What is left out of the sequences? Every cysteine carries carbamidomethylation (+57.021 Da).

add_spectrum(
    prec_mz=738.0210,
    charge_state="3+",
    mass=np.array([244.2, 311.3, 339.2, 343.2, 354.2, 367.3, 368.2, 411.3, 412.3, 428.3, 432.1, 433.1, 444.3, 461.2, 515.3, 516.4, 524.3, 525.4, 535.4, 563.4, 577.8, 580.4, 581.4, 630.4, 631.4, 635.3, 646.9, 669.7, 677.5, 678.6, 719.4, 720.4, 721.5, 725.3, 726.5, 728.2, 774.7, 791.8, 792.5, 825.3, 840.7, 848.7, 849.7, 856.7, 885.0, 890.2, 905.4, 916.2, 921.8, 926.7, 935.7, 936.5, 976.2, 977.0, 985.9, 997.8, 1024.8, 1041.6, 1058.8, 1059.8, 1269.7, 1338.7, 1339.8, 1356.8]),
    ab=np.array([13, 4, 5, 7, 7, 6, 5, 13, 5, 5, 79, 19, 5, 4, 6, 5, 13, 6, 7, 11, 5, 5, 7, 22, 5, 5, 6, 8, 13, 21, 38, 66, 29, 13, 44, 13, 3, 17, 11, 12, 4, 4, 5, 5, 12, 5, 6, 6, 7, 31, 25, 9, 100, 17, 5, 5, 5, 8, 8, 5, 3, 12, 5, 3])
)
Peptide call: M(ox)AELCGFDTLDSLIDATVPK (uncertain); else M(ox)AEICGFDTLDSLIDATVPK (uncertain)
Assigned peaks (top candidate): 244.2 y2, 343.2 y3, 444.3 y4, 515.3 y5, 630.4 y6, 856.7 y8, 1058.8 y10, 997.8 y18^2, 461.2 b4, 825.3 b7, 1269.7 b11, 635.3 b11^2, 678.6 b12^2, 791.8 b14^2, 885.0 b16^2, 935.7 b17^2, 725.3 y7-H2O, 1338.7 b12-H2O, 726.5 b13-H2O^2, 926.7 b17-H2O^2, 976.2 b18-H2O^2, 631.4 y6 13C, 1059.8 y10 13C, 1339.8 b12-H2O 13C

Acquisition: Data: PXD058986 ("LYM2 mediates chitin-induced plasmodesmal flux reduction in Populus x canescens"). The biological source of the sample is Populus tremula x Populus alba. Experimental condition: strain: INRA 717-1B4; material: leaf; extract: chitin bead affinity pull-down, SDS-PAGE gel slice in-gel tryptic digest. Digestion of the proteins employed trypsin. For these measurements the instrument was LTQ Orbitrap Velos. Fragment tolerance: 0.5 m/z.